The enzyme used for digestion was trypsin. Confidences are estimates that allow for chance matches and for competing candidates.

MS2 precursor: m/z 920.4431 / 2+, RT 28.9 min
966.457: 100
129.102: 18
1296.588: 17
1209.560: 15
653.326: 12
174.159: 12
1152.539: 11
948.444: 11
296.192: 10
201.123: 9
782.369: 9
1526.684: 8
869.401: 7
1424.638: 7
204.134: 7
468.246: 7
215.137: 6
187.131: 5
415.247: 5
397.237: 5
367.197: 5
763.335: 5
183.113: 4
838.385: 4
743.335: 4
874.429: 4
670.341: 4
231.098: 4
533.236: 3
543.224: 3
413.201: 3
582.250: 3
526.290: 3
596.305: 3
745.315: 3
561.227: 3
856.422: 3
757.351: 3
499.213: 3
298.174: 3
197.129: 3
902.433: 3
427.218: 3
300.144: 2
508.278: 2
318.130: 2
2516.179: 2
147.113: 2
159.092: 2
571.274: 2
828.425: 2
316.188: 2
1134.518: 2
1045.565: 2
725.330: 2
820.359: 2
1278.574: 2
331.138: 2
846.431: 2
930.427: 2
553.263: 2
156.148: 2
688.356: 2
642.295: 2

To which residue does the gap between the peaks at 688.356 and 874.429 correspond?
Subtraction gives 186.073, which matches the residue mass of tryptophan (W) (186.079).

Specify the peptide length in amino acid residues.
A total of 17 residues.

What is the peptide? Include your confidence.
VTITESGWPSQ[+0.9840]GQTYGK
Confidence: 99%

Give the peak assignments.
966.457 y9; 129.102 y1-18; 1296.588 y12; 1209.560 y11; 653.326 y6; 1152.539 y10; 948.444 y9-18; 296.192 b3-18; 201.123 b2; 782.369 y7; 1526.684 y14; 869.401 y8; 204.134 y2; 468.246 y4; 215.137 internal-TI; 367.197 y3; 183.113 b2-18; 874.429 b8; 670.341 b7-18; 231.098 internal-TE; 526.290 b5-18; 596.305 y5; 856.422 b8-18; 499.213 internal-PSQ[+0.9840]GQ; 298.174 internal-TIT-18; 197.129 internal-TI-18; 318.130 internal-TES; 147.113 y1; 159.092 imm. W; 316.188 internal-TIT; 1134.518 y10-18; 1278.574 y12-18; 331.138 internal-SGW; 688.356 b7

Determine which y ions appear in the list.
y1, y2, y3, y4, y5, y6, y7, y8, y9, y10, y11, y12 and y14.

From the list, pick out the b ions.
b2, b7 and b8.